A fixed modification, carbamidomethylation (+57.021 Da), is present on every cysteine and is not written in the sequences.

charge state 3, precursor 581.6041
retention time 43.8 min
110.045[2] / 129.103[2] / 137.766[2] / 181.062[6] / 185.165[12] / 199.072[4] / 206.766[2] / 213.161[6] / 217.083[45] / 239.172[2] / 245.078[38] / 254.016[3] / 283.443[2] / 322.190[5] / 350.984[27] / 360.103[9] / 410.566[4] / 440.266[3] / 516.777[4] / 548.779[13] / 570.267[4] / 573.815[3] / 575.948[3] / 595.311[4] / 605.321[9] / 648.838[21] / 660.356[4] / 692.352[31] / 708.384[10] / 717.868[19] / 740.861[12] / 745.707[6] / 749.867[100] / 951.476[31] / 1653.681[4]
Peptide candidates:
1. DEDSSLM[Oxidation]QLKEEFR, probability 90%
PTMs: oxidation on M7 | Molecular formula: C72H115N19O29S | Calculated monoisotopic mass: 1741.7829 Da | Error: +4.4 ppm | Intensity explained: 68% | Bonds covered: 6 of 13 | Neutral mass: 1741.790 Da | Order not shown by the fragments: D1-E2, M7-E12, F13-R14
Peak annotations: 322.190 -> y(2), 548.779 -> y(8) 2+, 605.321 -> y(9) 2+, 648.838 -> y(10) 2+, 692.352 -> y(11) 2+, 749.867 -> y(12) 2+, 245.078 -> b(2), 360.103 -> b(3), 516.777 -> y(8)-CH4SO 2+, 660.356 -> y(11)-CH4SO 2+, 717.868 -> y(12)-CH4SO 2+, 740.861 -> y(12)-H2O 2+, 217.083 -> a(2)

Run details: organism=Homo sapiens. Enzyme used for proteolysis: trypsin. Precursors were fragmented using HCD.